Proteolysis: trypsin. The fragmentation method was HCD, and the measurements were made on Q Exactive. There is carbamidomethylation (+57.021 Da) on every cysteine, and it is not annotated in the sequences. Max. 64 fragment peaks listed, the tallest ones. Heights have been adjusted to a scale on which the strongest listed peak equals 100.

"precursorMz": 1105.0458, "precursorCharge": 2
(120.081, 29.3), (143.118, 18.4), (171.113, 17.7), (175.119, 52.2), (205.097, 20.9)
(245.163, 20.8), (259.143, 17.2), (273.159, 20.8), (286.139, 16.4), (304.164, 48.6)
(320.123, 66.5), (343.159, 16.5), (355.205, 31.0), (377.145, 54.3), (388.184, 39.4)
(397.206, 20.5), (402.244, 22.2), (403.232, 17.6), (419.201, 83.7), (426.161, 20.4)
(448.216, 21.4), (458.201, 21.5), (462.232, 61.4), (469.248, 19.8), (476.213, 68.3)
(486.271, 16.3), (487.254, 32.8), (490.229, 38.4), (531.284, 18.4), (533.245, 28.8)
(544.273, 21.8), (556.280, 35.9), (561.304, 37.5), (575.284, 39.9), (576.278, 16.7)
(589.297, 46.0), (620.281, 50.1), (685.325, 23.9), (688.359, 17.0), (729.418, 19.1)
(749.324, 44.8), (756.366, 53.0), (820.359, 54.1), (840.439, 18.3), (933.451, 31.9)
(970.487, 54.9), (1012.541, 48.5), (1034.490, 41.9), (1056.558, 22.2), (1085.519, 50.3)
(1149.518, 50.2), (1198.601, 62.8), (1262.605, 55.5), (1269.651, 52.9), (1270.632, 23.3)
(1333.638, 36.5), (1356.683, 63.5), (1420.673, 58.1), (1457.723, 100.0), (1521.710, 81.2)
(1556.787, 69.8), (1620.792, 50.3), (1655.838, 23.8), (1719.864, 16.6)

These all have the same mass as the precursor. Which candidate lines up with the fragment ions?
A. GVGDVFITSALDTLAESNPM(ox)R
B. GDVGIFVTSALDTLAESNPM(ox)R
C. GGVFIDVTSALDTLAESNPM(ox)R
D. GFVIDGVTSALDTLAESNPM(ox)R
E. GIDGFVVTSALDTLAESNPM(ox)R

Option E. Matches (b and y ions) = 15 for A, 16 for B, 16 for C, 18 for D and 21 for E.

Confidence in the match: very strong, 99%
Ion assignments: 175.119 y1+, 419.201 y3+, 533.245 y4+, 620.281 y5+, 749.324 y6+, 820.359 y7+, 933.451 y8+, 1034.490 y9+, 1149.518 y10+, 1262.605 y11+, 1333.638 y12+, 1420.673 y13+, 1521.710 y14+, 1620.792 y15+, 1719.864 y16+, 171.113 b2+, 286.139 b3+, 343.159 b4+, 490.229 b5+, 589.297 b6+, 688.359 b7+, 469.248 y4-CH4SO+, 556.280 y5-CH4SO+, 685.325 y6-CH4SO+, 756.366 y7-CH4SO+, 970.487 y9-CH4SO+, 1085.519 y10-CH4SO+, 1198.601 y11-CH4SO+, 1457.723 y14-CH4SO+, 1556.787 y15-CH4SO+, 143.118 a2+, 462.232 a5+, 561.304 a6+, 304.164 int. GFV, 320.123 int. DGF, 403.232 int. GFVV, 120.081 F immonium